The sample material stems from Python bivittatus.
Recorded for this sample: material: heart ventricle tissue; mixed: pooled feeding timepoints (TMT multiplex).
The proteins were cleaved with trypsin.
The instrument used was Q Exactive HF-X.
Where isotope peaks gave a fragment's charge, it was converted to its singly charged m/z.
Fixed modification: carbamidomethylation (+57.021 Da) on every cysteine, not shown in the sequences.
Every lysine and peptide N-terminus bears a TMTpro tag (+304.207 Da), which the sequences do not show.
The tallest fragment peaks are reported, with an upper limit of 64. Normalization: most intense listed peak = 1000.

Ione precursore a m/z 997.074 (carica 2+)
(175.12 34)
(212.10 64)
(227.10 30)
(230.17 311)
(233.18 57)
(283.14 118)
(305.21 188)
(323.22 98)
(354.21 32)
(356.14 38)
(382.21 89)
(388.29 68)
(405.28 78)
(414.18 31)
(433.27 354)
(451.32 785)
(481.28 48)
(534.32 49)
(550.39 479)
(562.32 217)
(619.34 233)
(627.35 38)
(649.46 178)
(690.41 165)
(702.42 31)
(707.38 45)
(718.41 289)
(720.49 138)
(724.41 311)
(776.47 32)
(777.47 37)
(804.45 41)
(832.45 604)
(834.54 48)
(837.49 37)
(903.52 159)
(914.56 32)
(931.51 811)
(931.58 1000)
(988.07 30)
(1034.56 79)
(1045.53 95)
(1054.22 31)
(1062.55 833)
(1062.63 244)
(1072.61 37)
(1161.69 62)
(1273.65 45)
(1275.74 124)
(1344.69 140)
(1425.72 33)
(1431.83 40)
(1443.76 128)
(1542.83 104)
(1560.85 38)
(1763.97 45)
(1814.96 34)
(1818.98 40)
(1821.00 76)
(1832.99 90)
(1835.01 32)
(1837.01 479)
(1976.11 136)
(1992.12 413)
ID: QEGVNVMPNAVVK
Confidence: 99%
Other possibilities: none
PTMs: only the fixed ones | Monoisotopic mass: 1992.1323 Da | Share of listed intensity explained: 75% | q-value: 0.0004 | Source protein: Apoptosis-inducing factor 1, mitochondrial (AIFM1, A0A9F2WLA6) | Residues: 304-316 | Neutral mass: 1992.133 Da
Fragment ions: 451.32 y1 | 550.39 y2 | 649.46 y3 | 720.49 y4 | 834.54 y5 | 931.58 y6 | 1062.63 y7 | 1161.69 y8 | 1275.74 y9 | 1431.83 y11 | 433.27 b1 | 562.32 b2 | 619.34 b3 | 718.41 b4 | 832.45 b5 | 931.51 b6 | 1062.55 b7 | 1273.65 b9 | 1344.69 b10 | 1443.76 b11 | 1542.83 b12 | 914.56 y6-NH3 | 1045.53 b7-NH3 | 405.28 a1 | 534.32 a2 | 690.41 a4 | 804.45 a5 | 903.52 a6 | 1034.56 a7 | 988.07 parent-H2O++ | 212.10 internal PN | 283.14 internal PNA | 382.21 internal PNAV | 414.18 internal MPNA | 481.28 internal PNAVV | 305.21 whole tag